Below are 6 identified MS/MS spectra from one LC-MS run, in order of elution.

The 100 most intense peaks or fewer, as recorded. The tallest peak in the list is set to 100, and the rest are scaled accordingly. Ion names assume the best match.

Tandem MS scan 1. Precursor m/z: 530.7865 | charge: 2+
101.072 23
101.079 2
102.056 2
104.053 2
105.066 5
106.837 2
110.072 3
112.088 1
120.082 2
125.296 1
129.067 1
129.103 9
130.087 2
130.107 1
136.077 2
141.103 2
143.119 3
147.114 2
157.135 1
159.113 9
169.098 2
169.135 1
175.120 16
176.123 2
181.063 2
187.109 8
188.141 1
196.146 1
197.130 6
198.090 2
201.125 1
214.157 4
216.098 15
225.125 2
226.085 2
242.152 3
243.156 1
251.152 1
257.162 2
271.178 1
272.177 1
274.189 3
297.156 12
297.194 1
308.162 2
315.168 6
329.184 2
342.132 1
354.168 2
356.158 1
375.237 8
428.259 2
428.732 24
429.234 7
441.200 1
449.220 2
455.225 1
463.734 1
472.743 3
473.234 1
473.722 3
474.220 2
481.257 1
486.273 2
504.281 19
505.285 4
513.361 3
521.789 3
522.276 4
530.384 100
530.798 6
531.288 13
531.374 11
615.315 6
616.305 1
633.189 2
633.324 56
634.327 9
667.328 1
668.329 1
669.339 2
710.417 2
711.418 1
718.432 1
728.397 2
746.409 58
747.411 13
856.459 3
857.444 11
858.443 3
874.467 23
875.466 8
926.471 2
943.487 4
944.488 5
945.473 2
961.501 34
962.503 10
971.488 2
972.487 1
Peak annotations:
y1 175.12
y2 274.19
y3 375.24
y4 504.28
y5 633.32
y6 746.41
y7 874.47
y8 961.50
y8++ 481.26
b2 187.11
b3 315.17
y2-NH3 257.16
y4-H2O 486.27
y5-H2O 615.32
y5-H2O++ 308.16
y6-H2O 728.40
y7-H2O 856.46
y7-NH3 857.44
y7-H2O++ 428.73
y8-H2O 943.49
y8-NH3++ 472.74
b2-H2O 169.10
b3-H2O 297.16
b6-H2O 668.33
a2 159.11
precursor-H2O++ 521.79
precursor-NH3++ 522.28
int(SQ-H2O) 198.09
int(TV) 201.13
int(QI-CO) 214.16
int(SQ) 216.10
int(QI) 242.15
int(SQI) 329.18
immonium Q 101.07
immonium E 102.06
immonium R-NH3 112.09
y1 iso1 176.12
y7-H2O++ iso1 429.23
y4 iso1 505.29
y5 iso1 634.33
y6 iso1 747.41
y7-NH3 iso1 858.44
y7 iso1 875.47
y8-H2O iso1 944.49
y8 iso1 962.50
Sequences that fit:
1. VSQIEETVR (prob. 99%)

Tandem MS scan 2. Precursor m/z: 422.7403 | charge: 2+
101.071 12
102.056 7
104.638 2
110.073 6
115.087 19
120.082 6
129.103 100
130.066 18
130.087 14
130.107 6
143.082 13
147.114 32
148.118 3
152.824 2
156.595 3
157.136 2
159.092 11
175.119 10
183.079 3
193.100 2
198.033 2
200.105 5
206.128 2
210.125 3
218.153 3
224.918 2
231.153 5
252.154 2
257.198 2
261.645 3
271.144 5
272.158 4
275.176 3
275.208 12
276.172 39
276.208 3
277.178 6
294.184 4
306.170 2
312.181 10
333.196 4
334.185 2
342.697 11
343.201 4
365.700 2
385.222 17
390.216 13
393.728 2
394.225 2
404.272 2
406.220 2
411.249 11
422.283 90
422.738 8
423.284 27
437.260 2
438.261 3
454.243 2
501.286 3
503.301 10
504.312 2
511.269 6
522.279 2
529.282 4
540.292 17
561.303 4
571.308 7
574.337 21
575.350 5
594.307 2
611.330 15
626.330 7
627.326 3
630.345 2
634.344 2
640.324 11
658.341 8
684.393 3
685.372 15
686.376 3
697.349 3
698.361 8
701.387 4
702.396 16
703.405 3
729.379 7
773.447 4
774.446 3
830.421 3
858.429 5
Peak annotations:
y1 147.11
y2 333.20
y3 390.22
y4 503.30
y4++ 252.15
y5 574.34
y6 702.40
b2 143.08
b3 271.14
b7 698.36
y1-H2O 129.10
y1-NH3 130.09
y6-NH3 685.37
a2 115.09
precursor++ 422.74
immonium Q 101.07
immonium W 159.09
y1-H2O iso1 130.11
y1 iso1 148.12
y6-NH3 iso1 686.38
y6 iso1 703.41
Sequences that fit:
1. AAQALGWK (prob. 99%)
Probably mixed in: RLDWSAEVHR, 3+, precursor 423.56. Ions: y1 175.12, y2 312.18, b3 385.22, y3 411.25, y4 540.29, y5 611.33

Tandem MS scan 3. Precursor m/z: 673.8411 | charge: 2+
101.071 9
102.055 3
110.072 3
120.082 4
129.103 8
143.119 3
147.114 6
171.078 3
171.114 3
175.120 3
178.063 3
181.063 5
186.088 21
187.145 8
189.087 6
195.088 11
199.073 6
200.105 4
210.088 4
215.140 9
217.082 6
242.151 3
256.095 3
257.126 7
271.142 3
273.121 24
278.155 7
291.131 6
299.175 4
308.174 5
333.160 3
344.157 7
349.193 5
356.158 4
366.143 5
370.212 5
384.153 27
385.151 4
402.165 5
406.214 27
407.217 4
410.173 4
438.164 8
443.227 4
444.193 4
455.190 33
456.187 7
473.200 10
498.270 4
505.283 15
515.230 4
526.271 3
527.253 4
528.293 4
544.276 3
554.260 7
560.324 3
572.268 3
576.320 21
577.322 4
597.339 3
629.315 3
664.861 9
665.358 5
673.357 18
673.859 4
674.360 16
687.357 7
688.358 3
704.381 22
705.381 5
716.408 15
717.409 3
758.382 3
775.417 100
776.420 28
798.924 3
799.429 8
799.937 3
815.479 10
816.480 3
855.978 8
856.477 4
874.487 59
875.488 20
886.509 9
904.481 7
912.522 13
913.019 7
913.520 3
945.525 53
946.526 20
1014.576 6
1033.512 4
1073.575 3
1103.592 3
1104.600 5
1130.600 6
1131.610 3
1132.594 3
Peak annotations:
y1 147.11
y2 278.16
y3 349.19
y4 406.21
y5 505.28
y6 576.32
y7 704.38
y8 775.42
y9 874.49
y10 945.53
y11 1073.58
y12 1130.60
b2 217.08
b4 402.17
b5 473.20
b6 572.27
y1-H2O 129.10
y7-NH3 687.36
y8-NH3 758.38
b2-H2O 199.07
b3-H2O 256.10
b4-H2O 384.15
b5-H2O 455.19
b6-H2O 554.26
a1 102.06
a2 189.09
a6 544.28
int(AV-CO) 143.12
int(AV) 171.11
int(GQ) 186.09
int(QA) 200.11
int(AVA) 242.15
int(GQA) 257.13
int(AQA) 271.14
int(SGQ) 273.12
int(QAV) 299.18
int(SGQA) 344.16
int(QAVA) 370.21
immonium Q 101.07
y4 iso1 407.22
y6 iso1 577.32
y7-NH3 iso1 688.36
y7 iso1 705.38
y8 iso1 776.42
y9 iso1 875.49
y10 iso1 946.53
y12 iso1 1131.61
Sequences that fit:
1. ESGQAVAQAVGAMK (prob. 99%)

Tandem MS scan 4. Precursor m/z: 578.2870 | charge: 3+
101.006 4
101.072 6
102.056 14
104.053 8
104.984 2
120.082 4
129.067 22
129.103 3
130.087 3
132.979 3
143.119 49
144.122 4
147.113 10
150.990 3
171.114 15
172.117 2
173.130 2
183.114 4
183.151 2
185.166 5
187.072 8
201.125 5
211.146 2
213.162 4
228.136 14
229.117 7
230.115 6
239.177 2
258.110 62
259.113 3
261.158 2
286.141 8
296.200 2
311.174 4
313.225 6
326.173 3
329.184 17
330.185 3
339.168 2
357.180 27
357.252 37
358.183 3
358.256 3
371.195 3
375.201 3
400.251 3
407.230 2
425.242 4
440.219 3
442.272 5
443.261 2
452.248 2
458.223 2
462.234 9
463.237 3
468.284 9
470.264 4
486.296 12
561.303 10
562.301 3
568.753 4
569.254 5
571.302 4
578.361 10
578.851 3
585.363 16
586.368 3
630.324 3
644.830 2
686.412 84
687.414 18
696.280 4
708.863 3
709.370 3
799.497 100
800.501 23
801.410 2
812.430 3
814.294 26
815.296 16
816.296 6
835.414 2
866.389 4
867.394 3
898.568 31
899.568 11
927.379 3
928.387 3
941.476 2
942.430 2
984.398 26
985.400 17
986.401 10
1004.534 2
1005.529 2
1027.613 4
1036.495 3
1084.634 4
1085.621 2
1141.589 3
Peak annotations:
y1 147.11
y3++ 173.13
y8 812.43
y9 941.48
y11 1141.59
y11++ 571.30
y12++ 644.83
y14++ 708.86
y16++ 801.41
y1-H2O 129.10
y1-NH3 130.09
y4-H2O 442.27
y9-H2O++ 462.23
immonium Q 101.07
immonium E 102.06
immonium M 104.05
immonium F 120.08
y14++ iso1 709.37
Sequences that fit:
1. MGQGAFSLESAHGDVVK (prob. 90%)
Probably mixed in: AGEVITVEPIK, 2+, precursor 578.34. Ions: b2 129.07, b3 258.11, b4 357.18, y3 357.25, b5 470.26, y4 486.30, y5 585.36, y6 686.41, y7 799.50, y8 898.57, y9 1027.61, y10 1084.63

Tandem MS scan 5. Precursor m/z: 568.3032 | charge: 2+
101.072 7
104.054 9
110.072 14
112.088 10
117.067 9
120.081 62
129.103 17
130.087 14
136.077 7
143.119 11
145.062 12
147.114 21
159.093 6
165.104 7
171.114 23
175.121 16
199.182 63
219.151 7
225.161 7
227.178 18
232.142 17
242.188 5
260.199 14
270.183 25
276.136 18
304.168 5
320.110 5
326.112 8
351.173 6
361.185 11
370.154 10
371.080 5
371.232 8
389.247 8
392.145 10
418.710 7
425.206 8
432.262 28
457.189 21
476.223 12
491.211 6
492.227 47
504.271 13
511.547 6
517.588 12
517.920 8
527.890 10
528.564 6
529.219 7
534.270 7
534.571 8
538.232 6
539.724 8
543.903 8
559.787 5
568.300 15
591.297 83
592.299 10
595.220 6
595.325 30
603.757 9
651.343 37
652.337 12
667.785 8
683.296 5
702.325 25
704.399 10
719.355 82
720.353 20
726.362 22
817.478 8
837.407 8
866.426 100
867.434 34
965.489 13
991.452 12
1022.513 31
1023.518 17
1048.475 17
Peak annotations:
y1 175.12
y2 232.14
y3 361.19
y4 492.23
y5 591.30
y6 719.36
y7 866.43
y8 965.49
y9 1022.51
b2 171.11
b3 270.18
y6-NH3 702.33
y6-H2O++ 351.17
y7-NH3++ 425.21
a2 143.12
a3 242.19
precursor-NH3++ 559.79
precursor++ 568.30
int(FQ) 276.14
int(GVF) 304.17
immonium Q 101.07
immonium M 104.05
immonium R-NH3 112.09
immonium F 120.08
y5 iso1 592.30
y6 iso1 720.35
y7 iso1 867.43
y9 iso1 1023.52
Sequences that fit:
1. LGVFQVMEGR (prob. 99%)

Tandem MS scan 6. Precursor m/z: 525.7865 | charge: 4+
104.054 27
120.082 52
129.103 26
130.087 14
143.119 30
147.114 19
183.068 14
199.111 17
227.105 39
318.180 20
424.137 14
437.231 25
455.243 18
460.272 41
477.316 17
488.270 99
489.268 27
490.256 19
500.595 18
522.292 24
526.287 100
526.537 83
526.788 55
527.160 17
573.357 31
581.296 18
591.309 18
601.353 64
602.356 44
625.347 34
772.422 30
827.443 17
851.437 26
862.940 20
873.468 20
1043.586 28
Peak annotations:
y1 147.11
y3 318.18
y4 455.24
y6 625.35
y7 772.42
y8 873.47
y8++ 437.23
y10 1043.59
y10++ 522.29
y14+++ 500.60
b4 488.27
b5 601.35
b7 827.44
y1-H2O 129.10
y1-NH3 130.09
a4 460.27
a5 573.36
int(PE-CO) 199.11
int(PE) 227.11
immonium M 104.05
immonium F 120.08
b5 iso1 602.36
Sequences that fit:
1. RSMILPEMVGLTFAVHNGK (prob. 99%)

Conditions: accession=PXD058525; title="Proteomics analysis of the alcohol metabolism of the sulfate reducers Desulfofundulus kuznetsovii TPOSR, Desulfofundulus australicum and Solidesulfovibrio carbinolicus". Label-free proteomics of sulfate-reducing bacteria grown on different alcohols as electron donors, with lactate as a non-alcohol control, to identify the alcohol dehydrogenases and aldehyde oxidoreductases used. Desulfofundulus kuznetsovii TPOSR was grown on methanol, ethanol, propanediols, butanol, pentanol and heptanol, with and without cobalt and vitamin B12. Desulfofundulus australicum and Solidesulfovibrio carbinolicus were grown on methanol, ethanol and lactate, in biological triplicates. Recorded for this sample: material: cells; genotype: wild type; treatment: electron donor: methanol; dose: 20 mM; medium: sulfate basal medium with cobalt and vitamin B12; time: mid-exponential phase. Proteins were cut into peptides with trypsin. MS2 spectra: HCD, acquired on Orbitrap Exploris 480.